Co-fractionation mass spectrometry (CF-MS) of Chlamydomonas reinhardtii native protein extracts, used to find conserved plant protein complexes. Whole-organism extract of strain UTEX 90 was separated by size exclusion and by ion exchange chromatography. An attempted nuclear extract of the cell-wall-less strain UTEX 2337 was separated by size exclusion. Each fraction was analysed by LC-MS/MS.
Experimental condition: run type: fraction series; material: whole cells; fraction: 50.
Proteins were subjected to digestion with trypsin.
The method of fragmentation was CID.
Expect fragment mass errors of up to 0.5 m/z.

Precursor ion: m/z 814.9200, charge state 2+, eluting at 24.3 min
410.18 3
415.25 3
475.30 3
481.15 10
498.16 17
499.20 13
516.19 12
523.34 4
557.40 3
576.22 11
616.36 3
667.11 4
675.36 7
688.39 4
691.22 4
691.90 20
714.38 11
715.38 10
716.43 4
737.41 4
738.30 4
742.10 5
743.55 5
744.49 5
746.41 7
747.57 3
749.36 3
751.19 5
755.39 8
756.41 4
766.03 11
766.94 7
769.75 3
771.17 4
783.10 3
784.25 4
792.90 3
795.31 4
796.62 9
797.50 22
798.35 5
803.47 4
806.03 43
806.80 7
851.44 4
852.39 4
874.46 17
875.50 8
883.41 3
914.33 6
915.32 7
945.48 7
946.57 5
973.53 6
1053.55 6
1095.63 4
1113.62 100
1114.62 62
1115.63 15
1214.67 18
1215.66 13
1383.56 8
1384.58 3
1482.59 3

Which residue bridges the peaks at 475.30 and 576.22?
The gap equals 100.92 and corresponds to threonine (T), which has a residue mass of 101.05.

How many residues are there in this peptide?
Residue count: 19.

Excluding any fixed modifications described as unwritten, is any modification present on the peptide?
No, none to report.

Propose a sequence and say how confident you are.
AASNATPAAGAAVTATAGR
Confidence in the match: 0.99
Could also be: none

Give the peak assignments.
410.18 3 unknown
415.25 3 b5
475.30 3 y5
481.15 10 unknown
498.16 17 b6-H2O
499.20 13 unknown
516.19 12 b6
523.34 4 unknown
557.40 3 y13++
576.22 11 y6
616.36 3 unknown
667.11 4 unknown
675.36 7 y7
688.39 4 unknown
691.22 4 unknown
691.90 20 unknown
714.38 11 unknown
715.38 10 unknown
716.43 4 unknown
737.41 4 b9-H2O
738.30 4 unknown
742.10 5 unknown
743.55 5 unknown
744.49 5 unknown
746.41 7 y8
747.57 3 y8 isotope
749.36 3 unknown
751.19 5 unknown
755.39 8 b9
756.41 4 b9 isotope
766.03 11 unknown
766.94 7 unknown
769.75 3 unknown
771.17 4 unknown
783.10 3 unknown
784.25 4 unknown
792.90 3 unknown
795.31 4 b10-NH3
796.62 9 unknown
797.50 22 unknown
798.35 5 unknown
803.47 4 unknown
806.03 43 precursor-H2O++
806.80 7 unknown
851.44 4 unknown
852.39 4 unknown
874.46 17 y10
875.50 8 y10 isotope
883.41 3 b11
914.33 6 unknown
915.32 7 unknown
945.48 7 y11
946.57 5 y11 isotope
973.53 6 unknown
1053.55 6 b13
1095.63 4 y13-H2O
1113.62 100 y13
1114.62 62 y13 isotope
1115.63 15 unknown
1214.67 18 y14
1215.66 13 y14 isotope
1383.56 8 unknown
1384.58 3 unknown
1482.59 3 unknown

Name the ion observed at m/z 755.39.
The peak at m/z 755.39 is the ion b9, which here means the first 9 residues (AASNATPAA), charge 1+.

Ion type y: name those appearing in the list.
y5, y6, y7, y8, y10, y11, y13 and y14.

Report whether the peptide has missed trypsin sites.
Count: 0.

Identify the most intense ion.
It is y13 at m/z 1113.62: the last 13 residues (PAAGAAVTATAGR), charge 1+.